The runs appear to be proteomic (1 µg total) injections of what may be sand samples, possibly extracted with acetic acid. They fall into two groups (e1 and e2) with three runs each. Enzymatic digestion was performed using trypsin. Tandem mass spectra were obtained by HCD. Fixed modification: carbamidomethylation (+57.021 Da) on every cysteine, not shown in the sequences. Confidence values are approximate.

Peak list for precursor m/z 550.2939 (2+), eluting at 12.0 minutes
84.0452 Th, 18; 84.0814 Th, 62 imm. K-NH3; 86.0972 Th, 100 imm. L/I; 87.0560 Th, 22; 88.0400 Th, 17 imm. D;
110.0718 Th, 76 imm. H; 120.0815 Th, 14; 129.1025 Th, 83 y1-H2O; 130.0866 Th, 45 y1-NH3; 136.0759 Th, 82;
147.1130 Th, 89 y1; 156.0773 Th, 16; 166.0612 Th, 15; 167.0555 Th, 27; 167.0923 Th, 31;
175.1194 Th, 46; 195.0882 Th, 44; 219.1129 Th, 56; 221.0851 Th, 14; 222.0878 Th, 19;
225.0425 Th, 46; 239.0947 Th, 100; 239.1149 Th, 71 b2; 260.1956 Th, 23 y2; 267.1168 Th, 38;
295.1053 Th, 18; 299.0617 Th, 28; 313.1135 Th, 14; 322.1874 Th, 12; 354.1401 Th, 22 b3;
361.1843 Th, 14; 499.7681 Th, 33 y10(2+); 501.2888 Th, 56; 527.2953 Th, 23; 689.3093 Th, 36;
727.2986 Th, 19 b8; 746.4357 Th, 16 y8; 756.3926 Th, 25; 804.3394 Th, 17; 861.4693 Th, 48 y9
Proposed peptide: THDTSGGALLK [very strong, 99%]
Modified residues: none; Chemical formula: C46H78N14O17; Calculated mass: 1098.5669 Da; Matched intensity: 46%; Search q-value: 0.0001; Measured neutral mass: 1098.573 Da; Order not fixed by the main ion series: T4-A8